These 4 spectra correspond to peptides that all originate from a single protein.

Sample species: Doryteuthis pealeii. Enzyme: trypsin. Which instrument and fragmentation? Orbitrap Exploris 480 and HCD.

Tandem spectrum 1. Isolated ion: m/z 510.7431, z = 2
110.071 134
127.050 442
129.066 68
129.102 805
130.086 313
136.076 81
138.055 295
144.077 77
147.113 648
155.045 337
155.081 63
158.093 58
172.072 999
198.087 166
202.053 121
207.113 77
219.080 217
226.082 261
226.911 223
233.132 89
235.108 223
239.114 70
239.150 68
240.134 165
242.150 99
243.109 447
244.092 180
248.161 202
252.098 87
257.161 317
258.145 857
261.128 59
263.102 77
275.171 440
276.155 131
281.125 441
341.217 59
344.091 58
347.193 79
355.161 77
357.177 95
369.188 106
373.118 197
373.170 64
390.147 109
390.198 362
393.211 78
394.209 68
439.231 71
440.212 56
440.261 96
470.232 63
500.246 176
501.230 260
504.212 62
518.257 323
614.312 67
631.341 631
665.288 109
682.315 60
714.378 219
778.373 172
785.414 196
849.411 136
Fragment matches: 147.11: y1; 275.17: y2; 390.20: y3; 518.26: y4; 631.34: y5; 778.37: y6; 849.41: y7; 172.07: b2; 243.11: b3; 390.15: b4; 129.10: y1-H2O; 130.09: y1-NH3; 257.16: y2-H2O; 258.15: y2-NH3; 373.17: y3-NH3; 500.25: y4-H2O; 501.23: y4-NH3; 614.31: y5-NH3; 714.38: y6-CH4SO; 785.41: y7-CH4SO; 155.05: b2-NH3; 226.08: b3-NH3; 373.12: b4-NH3; 439.23: b5-CH4SO; 682.32: b7-CH4SO; 144.08: a2; 219.08: AM[+15.9949] internal; 233.13: M[+15.9949]I-CO internal; 242.15: IQ internal; 244.09: QD internal; 261.13: M[+15.9949]I internal; 357.18: IQD internal; 504.21: M[+15.9949]IQD internal
Top hit: GNAM[+15.9949]IQDQK, probability 0.99

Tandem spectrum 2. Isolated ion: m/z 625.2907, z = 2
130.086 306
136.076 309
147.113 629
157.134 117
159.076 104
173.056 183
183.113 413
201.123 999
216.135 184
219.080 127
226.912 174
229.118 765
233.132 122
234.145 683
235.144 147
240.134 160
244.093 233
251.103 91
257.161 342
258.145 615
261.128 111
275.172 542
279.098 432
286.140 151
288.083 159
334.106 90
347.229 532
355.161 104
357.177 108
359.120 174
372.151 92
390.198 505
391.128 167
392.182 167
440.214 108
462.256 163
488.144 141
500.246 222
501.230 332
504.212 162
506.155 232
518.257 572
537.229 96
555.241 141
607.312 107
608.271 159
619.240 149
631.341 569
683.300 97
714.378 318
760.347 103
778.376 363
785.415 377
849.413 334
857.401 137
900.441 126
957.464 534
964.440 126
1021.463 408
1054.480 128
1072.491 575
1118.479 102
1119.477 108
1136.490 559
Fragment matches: 147.11: y1; 275.17: y2; 390.20: y3; 518.26: y4; 631.34: y5; 778.38: y6; 849.41: y7; 964.44: y8; 1021.46: y9; 1136.49: y10; 229.12: b2; 286.14: b3; 619.24: b6; 130.09: y1-NH3; 257.16: y2-H2O; 500.25: y4-H2O; 501.23: y4-NH3; 714.38: y6-CH4SO; 785.42: y7-CH4SO; 900.44: y8-CH4SO; 957.46: y9-CH4SO; 1072.49: y10-CH4SO; 1118.48: y10-H2O; 555.24: b6-CH4SO; 201.12: a2; 258.15: a3; 173.06: DG internal; 219.08: AM[+15.9949] internal; 233.13: M[+15.9949]I-CO internal; 244.09: QD internal; 261.13: M[+15.9949]I internal; 288.08: DGN[+0.9840] internal; 334.11: N[+0.9840]AM[+15.9949] internal; 357.18: IQD internal; 359.12: DGN[+0.9840]A internal; 372.15: QDQ internal; 391.13: GN[+0.9840]AM[+15.9949] internal; 504.21: M[+15.9949]IQD internal; 1119.48: y10-H2O 13C
Top hit: IDGN[+0.9840]AM[+15.9949]IQDQK, probability 0.99

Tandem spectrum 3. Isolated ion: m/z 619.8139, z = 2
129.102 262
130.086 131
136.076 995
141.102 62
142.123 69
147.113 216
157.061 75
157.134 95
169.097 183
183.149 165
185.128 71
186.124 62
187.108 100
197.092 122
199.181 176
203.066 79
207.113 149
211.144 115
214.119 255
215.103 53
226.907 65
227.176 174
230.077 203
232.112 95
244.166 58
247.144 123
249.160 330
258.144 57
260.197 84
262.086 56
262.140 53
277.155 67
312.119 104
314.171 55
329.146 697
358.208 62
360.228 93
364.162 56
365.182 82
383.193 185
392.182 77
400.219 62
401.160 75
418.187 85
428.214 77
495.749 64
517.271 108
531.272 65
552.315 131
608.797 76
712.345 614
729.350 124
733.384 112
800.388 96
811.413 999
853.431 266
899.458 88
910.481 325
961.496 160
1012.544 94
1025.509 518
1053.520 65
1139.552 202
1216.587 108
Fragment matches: 552.32: y4; 712.35: y5; 811.41: y6; 910.48: y7; 1025.51: y8; 1139.55: y9; 214.12: b2; 329.15: b3; 428.21: b4; 277.16: y2-H2O; 197.09: b2-NH3; 312.12: b3-NH3; 186.12: a2; 400.22: a4; 187.11: DV-CO internal; 215.10: DV internal; 230.08: ND internal; 262.09: C[+57.0215]T internal; 314.17: DVV internal; 418.19: C[+57.0215]TR internal; 531.27: C[+57.0215]TRI internal; 136.08: immonium Y
Top hit: VNDVVC[+57.0215]TRIY, probability 0.99

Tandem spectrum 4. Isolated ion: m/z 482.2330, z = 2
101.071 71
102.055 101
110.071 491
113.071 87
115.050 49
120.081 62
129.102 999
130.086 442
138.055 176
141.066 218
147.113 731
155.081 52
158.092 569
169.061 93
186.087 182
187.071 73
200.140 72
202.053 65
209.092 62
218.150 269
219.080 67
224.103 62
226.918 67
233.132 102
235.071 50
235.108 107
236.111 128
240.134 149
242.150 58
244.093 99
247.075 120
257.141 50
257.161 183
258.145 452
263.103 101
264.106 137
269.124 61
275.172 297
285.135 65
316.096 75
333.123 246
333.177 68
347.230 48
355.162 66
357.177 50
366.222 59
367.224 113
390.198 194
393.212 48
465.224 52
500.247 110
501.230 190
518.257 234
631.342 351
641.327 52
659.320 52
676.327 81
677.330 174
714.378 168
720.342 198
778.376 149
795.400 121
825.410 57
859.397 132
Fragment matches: 147.11: y1; 275.17: y2; 390.20: y3; 518.26: y4; 631.34: y5; 778.38: y6; 186.09: b2; 333.12: b3; 129.10: y1-H2O; 130.09: y1-NH3; 257.16: y2-H2O; 258.15: y2-NH3; 500.25: y4-H2O; 501.23: y4-NH3; 714.38: y6-CH4SO; 169.06: b2-NH3; 269.12: b3-CH4SO; 316.10: b3-NH3; 158.09: a2; 219.08: AM[+15.9949] internal; 242.15: IQ internal; 244.09: QD internal; 357.18: IQD internal; 101.07: immonium Q
Top hit: NAM[+15.9949]IQDQK, probability 0.99

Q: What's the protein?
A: Sodium/calcium exchanger regulatory protein 1 (C4N147).

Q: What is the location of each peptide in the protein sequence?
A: IDGNAMIQDQK (87-97), GNAMIQDQK (89-97), NAMIQDQK (90-97), VNDVVCTRIY (119-128).

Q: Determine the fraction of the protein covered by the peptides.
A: Sequence coverage is 16% (21 of 132 residues).